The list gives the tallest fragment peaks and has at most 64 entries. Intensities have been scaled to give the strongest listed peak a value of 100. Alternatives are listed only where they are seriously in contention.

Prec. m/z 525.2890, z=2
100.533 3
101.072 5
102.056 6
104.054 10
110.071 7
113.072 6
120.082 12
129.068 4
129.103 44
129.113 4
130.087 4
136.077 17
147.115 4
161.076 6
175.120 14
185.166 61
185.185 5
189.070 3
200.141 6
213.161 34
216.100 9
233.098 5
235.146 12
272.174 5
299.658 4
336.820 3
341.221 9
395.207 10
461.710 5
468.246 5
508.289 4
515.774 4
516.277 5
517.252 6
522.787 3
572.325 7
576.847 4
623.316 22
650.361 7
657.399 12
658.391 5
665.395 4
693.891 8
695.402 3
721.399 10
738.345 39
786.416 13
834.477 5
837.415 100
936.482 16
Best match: IVVDVEGYR, probability 0.99
Calculated mass: 1048.5553 Da
Precursor error: +7.7 ppm
Bond coverage: 6 of 8
Protein match: RNA-binding protein KhpB (khpB, A0A8S0W1S5)
Protein positions: 132-140
Protein's organism: Acididesulfobacillus acetoxydans
Observed mass: 1048.563 Da
Residues whose order the peaks leave open: V5-E6, G7-Y8
Explained peaks:
y_1 175.120
y_3 395.207
y_5 623.316
y_6 738.345
y_7 837.415
y_8 936.482
b_2 213.161
a_2 185.166
p-18^2 516.277
imm E 102.056
imm R 129.113
imm Y 136.077

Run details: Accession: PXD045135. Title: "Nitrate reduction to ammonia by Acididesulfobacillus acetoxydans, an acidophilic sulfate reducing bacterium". The sample was taken from Acididesulfobacillus acetoxydans. Conditions of this sample: strain: DSM 29876; material: cells; medium: anoxic basal medium with glycerol and yeast extract; time: mid-exponential phase; treatment: sulfate as electron acceptor (20 mM sulfate). The enzyme used for digestion was trypsin. Fragmentation: HCD; instrument: Orbitrap Exploris 480.